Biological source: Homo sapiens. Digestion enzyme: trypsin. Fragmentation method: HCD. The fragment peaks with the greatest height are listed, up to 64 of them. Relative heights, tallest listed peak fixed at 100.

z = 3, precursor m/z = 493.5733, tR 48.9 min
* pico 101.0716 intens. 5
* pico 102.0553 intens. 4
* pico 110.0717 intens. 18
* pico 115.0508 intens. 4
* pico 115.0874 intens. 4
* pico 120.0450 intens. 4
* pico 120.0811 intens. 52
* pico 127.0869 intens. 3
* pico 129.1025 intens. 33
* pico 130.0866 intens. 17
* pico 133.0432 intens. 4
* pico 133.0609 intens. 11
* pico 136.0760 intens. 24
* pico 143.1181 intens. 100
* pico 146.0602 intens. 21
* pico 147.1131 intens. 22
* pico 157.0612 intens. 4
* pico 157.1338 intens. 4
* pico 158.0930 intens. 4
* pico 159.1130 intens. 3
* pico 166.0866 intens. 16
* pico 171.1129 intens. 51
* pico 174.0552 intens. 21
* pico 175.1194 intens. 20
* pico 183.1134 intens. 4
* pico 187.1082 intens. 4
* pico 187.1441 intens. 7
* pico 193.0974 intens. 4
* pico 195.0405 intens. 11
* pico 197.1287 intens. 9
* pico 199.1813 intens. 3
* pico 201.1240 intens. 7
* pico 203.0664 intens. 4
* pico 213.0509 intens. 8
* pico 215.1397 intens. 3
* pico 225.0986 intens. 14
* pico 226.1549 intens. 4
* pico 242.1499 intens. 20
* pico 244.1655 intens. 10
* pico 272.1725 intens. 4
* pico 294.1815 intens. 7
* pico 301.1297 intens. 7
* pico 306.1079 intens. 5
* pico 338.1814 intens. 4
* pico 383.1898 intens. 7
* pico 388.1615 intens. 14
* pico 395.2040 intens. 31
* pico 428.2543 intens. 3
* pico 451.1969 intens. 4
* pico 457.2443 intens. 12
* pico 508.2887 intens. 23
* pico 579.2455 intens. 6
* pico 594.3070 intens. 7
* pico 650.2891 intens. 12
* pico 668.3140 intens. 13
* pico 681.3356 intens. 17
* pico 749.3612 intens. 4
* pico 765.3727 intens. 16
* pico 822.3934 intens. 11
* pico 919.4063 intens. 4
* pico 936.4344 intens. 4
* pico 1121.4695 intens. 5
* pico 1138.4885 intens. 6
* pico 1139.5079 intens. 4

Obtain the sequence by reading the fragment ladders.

Charge 3+ and m/z 493.5733 put the neutral mass of the precursor at 1477.698 Da.

The y series is read from the C-terminus and starts from water plus a proton (19.018):
y1 175.1194: +156.1016 = R
y2 338.1814: +163.0620 = Y
y3 395.2040: +57.0226 = G
y4 508.2887: +113.0847 = L/I
y5 668.3140: +160.0253 = C(+57.02)
y6 765.3727: +97.0587 = P
y7 822.3934: +57.0207 = G
y8 936.4344: +114.0410 = N
y10 1138.4885: +202.0541 = a mass that would fit D + S
From the last y ion to the intact peptide (MH+): 340.22 = an unread stretch

The b-ion series, read from the N-terminus, with a start of 1.007 (one proton):
b2 171.1129: +170.1056 = a mass that would fit A + V, or G + L/I
b3 242.1499: +71.0370 = A
b5 428.2543: +186.1044 = a mass that would fit S + V

Joining the ladders at b 242.1499 and y 1138.4885: 99.07 = V
Joining the ladders at b 428.2543 and y 1138.4885: 87.03 = S
Joining the ladders at b 428.2543 and y 936.4344: 115.02 = D

From these steps alone: {170.1056}AVSDNGPC[Carbamidomethyl]LGYR. Leu and Ile weigh the same, so both are written L.

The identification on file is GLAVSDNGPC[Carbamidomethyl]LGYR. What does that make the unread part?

The gap of 170.1056 is GL, calculated 170.106.
The peptide's calculated mass is 1477.698 Da.

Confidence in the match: 0.99
Peaks accounted for: immonium C(cam) = 133.0432, immonium Y = 136.0760, a2 = 143.1181, y1-17 = 158.0930, internal VS-28 = 159.1130, b2 = 171.1129, y1 = 175.1194, internal VS = 187.1082, internal SD = 203.0664, b3 = 242.1499, y2 = 338.1814, y6^2+ = 383.1898, y3 = 395.2040, b5 = 428.2543, y4 = 508.2887, y5 = 668.3140, y6 = 765.3727, y7 = 822.3934, y8-17 = 919.4063, y8 = 936.4344, y10-17 = 1121.4695, y10 = 1138.4885